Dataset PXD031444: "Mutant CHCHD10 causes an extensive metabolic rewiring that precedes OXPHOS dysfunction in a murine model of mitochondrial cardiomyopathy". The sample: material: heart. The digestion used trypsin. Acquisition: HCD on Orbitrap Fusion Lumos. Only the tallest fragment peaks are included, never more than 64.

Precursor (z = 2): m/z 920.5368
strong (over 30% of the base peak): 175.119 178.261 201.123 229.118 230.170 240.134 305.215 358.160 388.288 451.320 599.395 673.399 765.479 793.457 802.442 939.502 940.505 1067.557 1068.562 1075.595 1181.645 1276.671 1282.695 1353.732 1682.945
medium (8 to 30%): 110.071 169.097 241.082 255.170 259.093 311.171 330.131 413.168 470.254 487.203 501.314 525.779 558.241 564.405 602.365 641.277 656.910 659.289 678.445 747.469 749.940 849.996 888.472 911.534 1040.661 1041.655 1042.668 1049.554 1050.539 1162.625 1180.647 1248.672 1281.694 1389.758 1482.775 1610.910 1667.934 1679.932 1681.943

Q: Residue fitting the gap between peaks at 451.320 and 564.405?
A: Peak-to-peak difference 113.085; matches leucine or isoleucine (L/I), residue mass 113.084.

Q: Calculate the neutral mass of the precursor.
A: Evaluating 2 × (m/z − 1.00728) gives 1839.059 Da.

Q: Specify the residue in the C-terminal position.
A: K (lysine).

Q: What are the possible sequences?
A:
1) [Acetyl]-VLSGEDK[TMTpro]SNIK[TMTpro] | confident

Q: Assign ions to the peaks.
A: 451.320 is y1+ | 599.395 is y5++ | 1276.671 is b9+ | 765.479 is y4+ | 305.215 is intact tag | 1075.595 is b7+ | 793.457 is y9++ | 849.996 is y10++ | 1389.758 is b10+ | 678.445 is y3+ | 564.405 is y2+ | 1162.625 is b8+ | 749.940 is y8++ | 656.910 is y6++ | 1248.672 is a9+ | 255.170 is b2+ | 911.534 is precursor-H2O++ | 747.469 is y4-H2O+

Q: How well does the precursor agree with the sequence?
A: Compared with the calculated m/z (920.5372), the error amounts to -0.4 ppm.

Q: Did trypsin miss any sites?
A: 1 missed, following K7.